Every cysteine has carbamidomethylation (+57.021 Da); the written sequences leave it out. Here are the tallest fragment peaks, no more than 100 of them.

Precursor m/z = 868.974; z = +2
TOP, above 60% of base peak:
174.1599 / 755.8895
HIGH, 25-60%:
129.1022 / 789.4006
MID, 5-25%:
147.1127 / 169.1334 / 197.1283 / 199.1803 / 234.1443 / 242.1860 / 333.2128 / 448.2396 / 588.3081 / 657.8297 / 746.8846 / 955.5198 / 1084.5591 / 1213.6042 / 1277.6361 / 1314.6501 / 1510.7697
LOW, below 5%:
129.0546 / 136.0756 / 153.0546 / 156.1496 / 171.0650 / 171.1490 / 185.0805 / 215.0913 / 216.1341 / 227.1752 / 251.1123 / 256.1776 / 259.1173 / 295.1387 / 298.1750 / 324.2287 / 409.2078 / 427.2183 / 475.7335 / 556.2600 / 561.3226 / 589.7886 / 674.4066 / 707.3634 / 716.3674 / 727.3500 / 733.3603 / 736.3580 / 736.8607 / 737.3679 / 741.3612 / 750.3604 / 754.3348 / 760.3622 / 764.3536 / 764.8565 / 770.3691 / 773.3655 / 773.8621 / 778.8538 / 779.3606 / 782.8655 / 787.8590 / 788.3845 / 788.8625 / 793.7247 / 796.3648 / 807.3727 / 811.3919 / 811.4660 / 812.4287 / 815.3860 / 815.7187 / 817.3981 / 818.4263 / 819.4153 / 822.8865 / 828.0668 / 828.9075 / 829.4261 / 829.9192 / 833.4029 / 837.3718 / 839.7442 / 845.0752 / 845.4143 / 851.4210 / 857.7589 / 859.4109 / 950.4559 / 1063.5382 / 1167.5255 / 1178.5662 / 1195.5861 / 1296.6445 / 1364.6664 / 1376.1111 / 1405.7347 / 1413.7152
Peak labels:
- y1, 147.1127
- y2, 234.1443
- y3, 333.2128
- y4, 448.2396
- y5, 561.3226
- y6, 674.4066
- y7, 811.4660
- y9, 955.5198
- y10, 1084.5591
- y11, 1213.6042
- y12, 1314.6501
- y12 2+, 657.8297
- y13, 1413.7152
- y13 2+, 707.3634
- y14, 1510.7697
- y14 2+, 755.8895
- y15 2+, 812.4287
- b2, 227.1752
- b3, 324.2287
- b10, 1063.5382
- y1-H2O, 129.1022
- y2-H2O, 216.1341
- y11-H2O, 1195.5861
- y12-H2O, 1296.6445
- y14-H2O 2+, 746.8846
- a2, 199.1803
- int PV-CO, 169.1334
- int PV, 197.1283
- int PVT, 298.1750
- int PVTE, 427.2183
- int PVTEE, 556.2600
Best match: LIPVTEESGHLIDVSK
Confidence: secure, 99%
Runners-up: none
Monoisotopic mass: 1735.9356 Da | Cleavages seen: 14 of 15 | Neutral mass: 1735.933 Da

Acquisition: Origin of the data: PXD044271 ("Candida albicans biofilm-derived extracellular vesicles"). Sample from Candida albicans. Sample details: strain: SC5314; material: biofilm-derived extracellular vesicles; medium: RPMI 1640 with HEPES; time: 48 h biofilm growth. Digest: trypsin. MS/MS acquired on Q Exactive HF.